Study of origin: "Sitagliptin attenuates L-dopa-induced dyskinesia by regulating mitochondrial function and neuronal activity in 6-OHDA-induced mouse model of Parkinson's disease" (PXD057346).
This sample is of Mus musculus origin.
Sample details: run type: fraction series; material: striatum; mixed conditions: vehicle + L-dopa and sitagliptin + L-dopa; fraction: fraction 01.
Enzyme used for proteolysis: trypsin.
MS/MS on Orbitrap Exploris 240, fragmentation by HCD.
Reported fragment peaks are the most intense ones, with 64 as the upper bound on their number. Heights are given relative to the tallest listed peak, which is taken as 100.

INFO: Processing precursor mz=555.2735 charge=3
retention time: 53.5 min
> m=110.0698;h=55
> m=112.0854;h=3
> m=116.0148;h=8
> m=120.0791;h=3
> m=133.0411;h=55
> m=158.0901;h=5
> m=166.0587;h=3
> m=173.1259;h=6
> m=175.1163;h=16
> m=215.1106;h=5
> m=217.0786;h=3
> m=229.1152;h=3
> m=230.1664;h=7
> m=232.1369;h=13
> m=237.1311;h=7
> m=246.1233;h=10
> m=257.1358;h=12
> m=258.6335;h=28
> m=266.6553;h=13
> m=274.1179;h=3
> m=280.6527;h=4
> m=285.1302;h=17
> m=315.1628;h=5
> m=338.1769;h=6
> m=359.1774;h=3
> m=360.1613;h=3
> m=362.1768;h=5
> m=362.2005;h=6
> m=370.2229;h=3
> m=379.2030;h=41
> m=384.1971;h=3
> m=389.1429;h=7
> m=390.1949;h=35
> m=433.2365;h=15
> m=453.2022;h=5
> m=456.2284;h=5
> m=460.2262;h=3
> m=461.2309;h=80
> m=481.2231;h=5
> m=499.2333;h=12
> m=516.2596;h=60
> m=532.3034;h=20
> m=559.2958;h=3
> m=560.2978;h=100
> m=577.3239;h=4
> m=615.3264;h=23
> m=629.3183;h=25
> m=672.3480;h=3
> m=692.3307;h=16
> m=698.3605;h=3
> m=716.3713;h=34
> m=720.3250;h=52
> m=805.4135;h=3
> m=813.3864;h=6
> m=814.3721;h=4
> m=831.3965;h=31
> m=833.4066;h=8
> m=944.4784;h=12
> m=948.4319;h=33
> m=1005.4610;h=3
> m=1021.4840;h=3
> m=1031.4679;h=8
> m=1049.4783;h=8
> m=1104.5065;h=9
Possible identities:
1. [+229.1629]-C[+57.0215]AVC[+57.0215]LDTVHFGR (prob. 0.99)
Formula: C68[13C]4H115N20[15N]O20S2
Error: -11.2 ppm
Share of listed intensity explained: 90%
Organism: Mus musculus
Measured neutral mass: 1662.799 Da
Order taken from the database: none
Annotated peaks: 110.07 -> immonium H, 112.09 -> immonium R-NH3, 120.08 -> immonium F, 133.04 -> immonium C(cam), 158.09 -> y1-NH3+, 175.12 -> y1+, 215.11 -> y2-NH3+, 217.08 -> int(DT), 229.12 -> int(LD), 230.17 -> whole tag, 232.14 -> y2+, 237.13 -> int(VH), 246.12 -> int(C[+57.0215]L-CO), 257.14 -> int(HF-CO), 258.63 -> y4++, 274.12 -> int(C[+57.0215]L), 285.13 -> int(HF), 338.18 -> int(TVH), 362.18 -> y3-NH3+, 362.20 -> a1+, 379.20 -> y3+, 384.20 -> int(VHF), 389.14 -> int(C[+57.0215]LD), 390.19 -> b1+, 433.24 -> a2+, 453.20 -> int(DTVH), 461.23 -> b2+, 499.23 -> y4-NH3+, 516.26 -> y4+, 532.30 -> a3+, 560.30 -> b3+, 615.33 -> y5+, 692.33 -> a4+, 698.36 -> y6-H2O+, 716.37 -> y6+, 720.33 -> b4+, 805.41 -> a5+, 813.39 -> y7-H2O+, 814.37 -> y7-NH3+, 831.40 -> y7+, 833.41 -> b5+, 944.48 -> y8+, 948.43 -> b6+, 1021.48 -> a7+, 1031.47 -> b7-H2O+, 1049.48 -> b7+, 1104.51 -> y9+